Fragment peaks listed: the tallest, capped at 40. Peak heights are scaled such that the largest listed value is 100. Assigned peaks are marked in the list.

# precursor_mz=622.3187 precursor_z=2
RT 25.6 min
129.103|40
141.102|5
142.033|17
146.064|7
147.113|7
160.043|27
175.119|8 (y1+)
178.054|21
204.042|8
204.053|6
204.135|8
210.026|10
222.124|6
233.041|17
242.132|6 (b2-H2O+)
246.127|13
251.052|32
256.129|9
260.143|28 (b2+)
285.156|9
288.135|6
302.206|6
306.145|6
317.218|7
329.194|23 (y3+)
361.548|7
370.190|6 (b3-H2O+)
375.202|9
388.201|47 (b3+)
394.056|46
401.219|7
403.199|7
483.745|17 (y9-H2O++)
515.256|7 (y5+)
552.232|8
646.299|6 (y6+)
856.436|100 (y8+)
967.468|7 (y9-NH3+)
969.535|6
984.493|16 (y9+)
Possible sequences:
1. MKQPIMADGPR (high, 99%)
PTMs: none | Elemental formula: C52H90N16O15S2 | Calculated monoisotopic mass: 1242.6213 Da | Error: +1.2 ppm | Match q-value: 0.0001 | Protein: Zinc finger E-box-binding homeobox 2 (ZEB2, O60315) | Measured neutral mass: 1242.623 Da

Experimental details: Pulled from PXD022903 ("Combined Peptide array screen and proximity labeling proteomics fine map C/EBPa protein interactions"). Sample from Homo sapiens. The sample: strain: NB4; material: cells; extract: neutravidin pulldown of biotinylated proteins; method: BioID, label-free DDA, Q Exactive HF-X. The digest was prepared with trypsin. Fragmentation used: HCD.